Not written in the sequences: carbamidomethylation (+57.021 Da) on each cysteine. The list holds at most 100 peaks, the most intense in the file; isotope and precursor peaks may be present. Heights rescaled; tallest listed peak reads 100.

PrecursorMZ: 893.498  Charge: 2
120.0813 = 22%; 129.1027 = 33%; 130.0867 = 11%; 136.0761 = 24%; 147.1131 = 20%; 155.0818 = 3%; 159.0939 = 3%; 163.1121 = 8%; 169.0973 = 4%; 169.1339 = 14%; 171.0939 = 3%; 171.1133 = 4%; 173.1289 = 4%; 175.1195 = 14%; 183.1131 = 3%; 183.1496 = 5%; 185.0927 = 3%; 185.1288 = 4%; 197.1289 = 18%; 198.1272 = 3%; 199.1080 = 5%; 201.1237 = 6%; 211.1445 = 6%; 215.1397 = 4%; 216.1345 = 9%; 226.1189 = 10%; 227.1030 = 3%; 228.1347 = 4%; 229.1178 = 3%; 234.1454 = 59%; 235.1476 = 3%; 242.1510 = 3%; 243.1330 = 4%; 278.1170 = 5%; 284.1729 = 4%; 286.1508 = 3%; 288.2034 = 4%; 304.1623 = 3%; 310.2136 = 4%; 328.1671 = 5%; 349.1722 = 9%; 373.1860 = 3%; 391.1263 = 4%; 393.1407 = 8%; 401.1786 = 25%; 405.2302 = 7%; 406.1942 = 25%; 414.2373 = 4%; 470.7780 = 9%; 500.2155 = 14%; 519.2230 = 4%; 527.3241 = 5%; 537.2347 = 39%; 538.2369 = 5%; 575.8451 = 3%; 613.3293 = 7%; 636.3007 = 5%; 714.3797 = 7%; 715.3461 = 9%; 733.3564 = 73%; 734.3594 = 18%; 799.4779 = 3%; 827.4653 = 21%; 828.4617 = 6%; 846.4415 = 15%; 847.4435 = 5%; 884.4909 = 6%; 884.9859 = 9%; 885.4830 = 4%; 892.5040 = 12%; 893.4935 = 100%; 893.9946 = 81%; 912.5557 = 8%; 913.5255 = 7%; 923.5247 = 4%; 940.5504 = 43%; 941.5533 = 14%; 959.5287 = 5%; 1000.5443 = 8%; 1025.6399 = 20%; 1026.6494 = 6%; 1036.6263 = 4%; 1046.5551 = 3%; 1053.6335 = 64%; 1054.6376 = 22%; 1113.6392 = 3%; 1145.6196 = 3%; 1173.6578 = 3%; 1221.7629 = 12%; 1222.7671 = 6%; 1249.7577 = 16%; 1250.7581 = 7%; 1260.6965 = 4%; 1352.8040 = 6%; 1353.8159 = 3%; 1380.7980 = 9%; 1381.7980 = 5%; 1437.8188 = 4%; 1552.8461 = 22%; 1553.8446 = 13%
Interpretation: no reliable match
Neutral mass: 1784.981 Da

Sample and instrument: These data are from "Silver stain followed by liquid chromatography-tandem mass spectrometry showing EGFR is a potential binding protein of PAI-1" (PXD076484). Sample from Homo sapiens. Sample details: strain: Panc-1; material: pancreatic ductal adenocarcinoma cells; treatment: pull-down with bait Flag-PAI-1; extract: anti-Flag immunoprecipitate. Digestion was done with trypsin. Instrument: Q Exactive Plus; fragmentation: HCD.